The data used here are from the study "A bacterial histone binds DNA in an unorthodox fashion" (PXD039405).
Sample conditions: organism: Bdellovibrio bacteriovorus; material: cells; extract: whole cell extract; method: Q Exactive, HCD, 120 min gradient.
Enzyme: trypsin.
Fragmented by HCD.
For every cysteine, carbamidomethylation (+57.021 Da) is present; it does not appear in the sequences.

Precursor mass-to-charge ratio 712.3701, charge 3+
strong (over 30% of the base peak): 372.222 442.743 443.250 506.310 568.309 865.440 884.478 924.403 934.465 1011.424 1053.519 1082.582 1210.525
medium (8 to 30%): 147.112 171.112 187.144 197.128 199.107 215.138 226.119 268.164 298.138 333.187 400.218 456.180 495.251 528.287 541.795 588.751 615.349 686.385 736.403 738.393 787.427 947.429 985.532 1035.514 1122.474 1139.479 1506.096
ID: KAEAPAPAESTPTPTATAAPQK (99%)
Modifications: none
Formula: C92H151N25O33
Bond coverage: 13 of 21
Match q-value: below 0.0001
Protein: Superoxide dismutase [Cu-Zn] (sodC, Q6MR06)
Taxon: Bdellovibrio bacteriovorus
Stretches of unproven order: K1-A4, P5-A6, S10-T11, T17-A19, P20-Q21
Explained peaks: 147.112 (y1), 171.112 (TP-CO internal), 199.107 (TP internal), 226.119 (PQ internal), 298.138 (EAP internal), 333.187 (b7++), 372.222 (y3), 400.218 (b4), 442.743 (y9++), 541.795 (y11++), 568.309 (b6), 615.349 (y6), 686.385 (y7), 736.403 (b8), 787.427 (y8), 865.440 (b9), 884.478 (y9), 934.465 (b10-H2O), 985.532 (y10), 1035.514 (b11-H2O), 1053.519 (b11), 1082.582 (y11)